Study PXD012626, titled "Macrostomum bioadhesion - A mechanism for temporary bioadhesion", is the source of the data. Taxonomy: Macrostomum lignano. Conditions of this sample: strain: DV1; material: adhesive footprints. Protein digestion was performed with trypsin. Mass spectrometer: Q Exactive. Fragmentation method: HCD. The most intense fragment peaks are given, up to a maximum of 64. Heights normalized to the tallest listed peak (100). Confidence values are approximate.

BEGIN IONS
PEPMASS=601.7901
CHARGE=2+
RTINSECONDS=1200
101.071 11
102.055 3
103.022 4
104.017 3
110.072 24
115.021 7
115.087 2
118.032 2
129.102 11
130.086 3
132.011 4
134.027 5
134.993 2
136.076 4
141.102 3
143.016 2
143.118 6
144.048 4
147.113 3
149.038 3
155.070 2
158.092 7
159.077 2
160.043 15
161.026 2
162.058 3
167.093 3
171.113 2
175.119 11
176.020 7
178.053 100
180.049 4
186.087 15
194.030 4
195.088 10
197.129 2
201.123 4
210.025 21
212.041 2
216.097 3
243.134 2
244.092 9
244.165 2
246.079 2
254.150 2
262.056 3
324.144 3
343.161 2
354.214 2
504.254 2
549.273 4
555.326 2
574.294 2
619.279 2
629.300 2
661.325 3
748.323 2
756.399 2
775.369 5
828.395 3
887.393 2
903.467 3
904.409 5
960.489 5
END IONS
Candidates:
1) (cam)-AGLENSAEAQR 70%
2) something unlisted 30%
Neutral mass: 1201.566 Da
Fragment assignments: a1 101.071; immonium E 102.055; a2 158.092; y1 175.119; b2 186.087; y5 574.294; y6 661.325; y7 775.369; y8-NH3 887.393; y8 904.409